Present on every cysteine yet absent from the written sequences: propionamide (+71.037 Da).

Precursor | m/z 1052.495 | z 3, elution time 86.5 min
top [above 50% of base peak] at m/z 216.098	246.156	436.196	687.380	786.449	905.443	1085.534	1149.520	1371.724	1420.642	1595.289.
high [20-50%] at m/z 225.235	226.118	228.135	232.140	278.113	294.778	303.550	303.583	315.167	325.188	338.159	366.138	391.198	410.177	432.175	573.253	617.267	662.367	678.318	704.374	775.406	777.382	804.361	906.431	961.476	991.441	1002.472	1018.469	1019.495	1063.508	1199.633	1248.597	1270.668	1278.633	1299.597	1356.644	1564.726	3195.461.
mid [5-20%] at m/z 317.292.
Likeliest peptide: NTESLFEELSSAGSGLIGDVDEGADLLGM[+15.9949]GR (0.90)
Mods: oxidation on M29
Matched intensity: 32%
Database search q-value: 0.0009
Protein match: C-Jun-amino-terminal kinase-interacting protein 4 (SPAG9, A0A3Q1NAH5)
Measured neutral mass: 3154.463 Da
Order not fixed by the main ion series: N1-T2, E3-S4, L5-L9, S10-I17, G18-D19, D21-E22, G23-A24, G28-M29, G30-R31
Assignments:
  232.140 y2+
  436.196 y4+
  662.367 y6+
  777.382 y7+
  905.443 y9+
  1149.520 y11+
  1248.597 y12+
  1420.642 y14+
  216.098 b2+
  432.175 b4+
  1063.508 b9+
  1356.644 y14-CH4SO+
  315.167 internal-GSGL

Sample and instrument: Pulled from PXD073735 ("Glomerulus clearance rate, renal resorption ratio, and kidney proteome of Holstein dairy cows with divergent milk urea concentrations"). Organism(s): Bos taurus. Sample details: strain: German Holstein; material: kidney cortex and medulla; medium: total mixed ration, 15% crude protein. Peptides were generated by digestion with trypsin. Instrument for these spectra: Q Exactive HF.